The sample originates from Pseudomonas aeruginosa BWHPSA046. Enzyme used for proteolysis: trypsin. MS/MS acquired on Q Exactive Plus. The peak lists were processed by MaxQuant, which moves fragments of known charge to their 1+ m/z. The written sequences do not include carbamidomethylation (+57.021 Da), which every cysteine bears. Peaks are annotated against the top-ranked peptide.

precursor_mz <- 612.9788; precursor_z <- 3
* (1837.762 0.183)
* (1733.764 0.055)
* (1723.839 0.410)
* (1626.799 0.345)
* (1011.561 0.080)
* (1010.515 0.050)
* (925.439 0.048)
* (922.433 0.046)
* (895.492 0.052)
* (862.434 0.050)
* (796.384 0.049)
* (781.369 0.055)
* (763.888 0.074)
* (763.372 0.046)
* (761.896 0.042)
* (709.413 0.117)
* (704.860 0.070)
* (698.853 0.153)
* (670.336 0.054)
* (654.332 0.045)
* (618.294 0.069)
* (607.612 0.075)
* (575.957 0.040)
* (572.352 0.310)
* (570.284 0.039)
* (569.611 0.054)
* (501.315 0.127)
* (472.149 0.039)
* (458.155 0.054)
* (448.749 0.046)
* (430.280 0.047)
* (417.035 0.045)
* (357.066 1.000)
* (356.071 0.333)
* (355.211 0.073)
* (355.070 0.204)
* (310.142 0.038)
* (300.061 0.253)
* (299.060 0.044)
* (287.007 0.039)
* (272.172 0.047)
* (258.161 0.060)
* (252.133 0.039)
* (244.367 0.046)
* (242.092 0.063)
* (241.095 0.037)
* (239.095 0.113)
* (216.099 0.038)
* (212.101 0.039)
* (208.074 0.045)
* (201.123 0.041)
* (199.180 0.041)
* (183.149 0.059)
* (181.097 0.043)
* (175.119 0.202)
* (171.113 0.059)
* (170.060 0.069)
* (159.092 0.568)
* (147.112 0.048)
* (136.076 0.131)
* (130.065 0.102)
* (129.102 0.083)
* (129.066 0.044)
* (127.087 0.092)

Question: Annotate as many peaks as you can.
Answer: [(159.092, "imm. W"), (175.119, "y1"), (183.149, "a2"), (355.211, "y7(2+)"), (430.280, "y4"), (501.315, "y5"), (570.284, "y10(2+)"), (572.352, "y6"), (670.336, "y12(2+)"), (698.853, "y13(2+)"), (709.413, "y7"), (763.372, "y14(2+)"), (796.384, "b15(2+)"), (862.434, "y16(2+)"), (895.492, "y8"), (1010.515, "y9"), (1626.799, "y15"), (1723.839, "y16")]

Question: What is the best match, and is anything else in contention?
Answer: LPTEGSLEDWHAAALAR (99%)

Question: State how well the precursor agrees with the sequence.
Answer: The error is -1.1 ppm relative to the theoretical m/z of 612.9795.

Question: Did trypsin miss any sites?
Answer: Count: 0.